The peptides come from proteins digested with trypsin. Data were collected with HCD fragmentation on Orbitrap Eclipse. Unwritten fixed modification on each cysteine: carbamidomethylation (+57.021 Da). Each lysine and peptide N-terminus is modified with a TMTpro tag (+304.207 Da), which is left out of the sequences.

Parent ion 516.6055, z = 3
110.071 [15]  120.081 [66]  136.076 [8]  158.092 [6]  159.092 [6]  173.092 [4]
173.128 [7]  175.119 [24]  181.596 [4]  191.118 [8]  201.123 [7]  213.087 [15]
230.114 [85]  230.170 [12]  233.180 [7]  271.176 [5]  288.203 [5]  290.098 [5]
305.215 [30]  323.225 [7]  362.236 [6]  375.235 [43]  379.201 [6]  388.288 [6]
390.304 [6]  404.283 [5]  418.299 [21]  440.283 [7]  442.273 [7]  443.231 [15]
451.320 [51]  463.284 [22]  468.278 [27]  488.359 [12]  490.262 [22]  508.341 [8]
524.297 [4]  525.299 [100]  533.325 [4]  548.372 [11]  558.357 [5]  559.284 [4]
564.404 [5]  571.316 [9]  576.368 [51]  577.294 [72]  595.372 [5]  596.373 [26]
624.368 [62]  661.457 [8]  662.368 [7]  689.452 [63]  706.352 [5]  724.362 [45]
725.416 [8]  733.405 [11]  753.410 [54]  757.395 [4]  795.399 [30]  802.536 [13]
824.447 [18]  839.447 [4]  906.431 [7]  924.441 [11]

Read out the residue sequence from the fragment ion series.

Neutral precursor mass: 1546.795 Da, from m/z 516.6055 at charge 3+.

For the y series, read from the C-terminus and start from water plus a proton (19.018):
y1 175.119: +156.101 = R
y2 288.203: +113.084 = L/I
y3 375.235: +87.032 = S
y4 490.262: +115.027 = D
y5 577.294: +87.032 = S
y6 724.362: +147.068 = F
y7 795.399: +71.037 = A
y8 924.441: +129.042 = E
Interval from the last y ion to the full peptide (MH+): 623.36 = a gap that may be R + Y, after taking off the terminal +304.21 (this step gives no order)

From a start of one proton (1.007), the b ions read from the N-terminal end:
b1 468.278: +467.271 = Y with the terminal +304.21
b2 525.299: +57.021 = G
b3 624.368: +99.069 = V
b4 753.410: +129.042 = E
b5 824.447: +71.037 = A

The peptide assignment is YGVEAFSDSLR, for which the calculated mass is 1546.795 Da. Telling L from I takes more than these masses.

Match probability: 0.99
Interpreted peaks: 525.299 (b2), 577.294 (y5), 120.081 (F immonium), 624.368 (b3), 753.410 (b4), 724.362 (y6), 375.235 (y3), 795.399 (y7), 305.215 (tag ion), 468.278 (b1), 596.373 (a3), 175.119 (y1), 490.262 (y4), 824.447 (b5), 924.441 (y8), 725.416 (a4), 136.076 (Y immonium), 201.123 (int. SL), 440.283 (a1), 906.431 (y8-H2O), 173.128 (int. SL-CO), 158.092 (y1-NH3), 271.176 (y2-NH3), 288.203 (y2), 290.098 (int. SDS), 706.352 (y6-H2O), 559.284 (y5-H2O)